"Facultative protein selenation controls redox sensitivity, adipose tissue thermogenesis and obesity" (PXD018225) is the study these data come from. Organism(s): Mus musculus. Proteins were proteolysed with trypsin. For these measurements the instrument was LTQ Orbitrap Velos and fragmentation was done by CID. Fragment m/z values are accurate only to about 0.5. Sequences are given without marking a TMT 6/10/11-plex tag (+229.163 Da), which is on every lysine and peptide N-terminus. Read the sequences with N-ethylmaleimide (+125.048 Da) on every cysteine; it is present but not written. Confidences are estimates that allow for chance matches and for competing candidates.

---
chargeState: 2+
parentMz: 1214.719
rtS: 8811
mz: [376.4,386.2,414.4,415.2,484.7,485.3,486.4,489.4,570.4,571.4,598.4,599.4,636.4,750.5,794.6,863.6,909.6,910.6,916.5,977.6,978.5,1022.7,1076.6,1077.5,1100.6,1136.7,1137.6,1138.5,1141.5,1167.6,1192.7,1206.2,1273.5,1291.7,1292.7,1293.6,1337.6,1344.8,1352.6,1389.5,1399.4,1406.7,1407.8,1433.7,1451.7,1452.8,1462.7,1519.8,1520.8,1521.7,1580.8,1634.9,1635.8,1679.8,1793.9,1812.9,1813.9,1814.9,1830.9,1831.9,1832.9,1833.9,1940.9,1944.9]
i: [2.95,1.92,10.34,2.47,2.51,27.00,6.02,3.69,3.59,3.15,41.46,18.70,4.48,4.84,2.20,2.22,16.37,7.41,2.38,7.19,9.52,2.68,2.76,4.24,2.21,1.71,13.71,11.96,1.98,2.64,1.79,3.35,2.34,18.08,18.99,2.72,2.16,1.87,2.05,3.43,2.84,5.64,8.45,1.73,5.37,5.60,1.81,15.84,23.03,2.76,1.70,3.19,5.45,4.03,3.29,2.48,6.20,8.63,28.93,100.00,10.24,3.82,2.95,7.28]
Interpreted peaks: 376.4: y1, 386.2: a2, 414.4: b2, 415.2: b2 isotope, 485.3: b3, 486.4: b3 isotope, 489.4: y2, 570.4: a4, 598.4: b4, 599.4: b4 isotope, 636.4: y3, 794.6: b6, 863.6: y5, 909.6: b7, 910.6: b7 isotope, 977.6: y6, 1022.7: b8, 1076.6: y7, 1137.6: b9, 1138.5: b9 isotope, 1291.7: y9, 1352.6: b11, 1406.7: y10, 1433.7: b12-H2O, 1451.7: b12, 1452.8: b12 isotope, 1519.8: y11, 1634.9: y12, 1679.8: b14, 1813.9: y14-NH3, 1814.9: y14-NH3 isotope, 1830.9: y14
ID: AIAIPVDLDSQVNNLFLK
Assignment confidence: 99%
Mods: only the fixed ones
Formula: C106[13C]8H188N24[15N]2O31
Calculated monoisotopic mass: 2427.4143 Da
Share of listed intensity explained: 54%
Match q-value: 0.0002
Taxon: Mus musculus
Observed mass: 2427.423 Da
Residues the ladder does not order: A1-I2, P5-V6, S10-Q11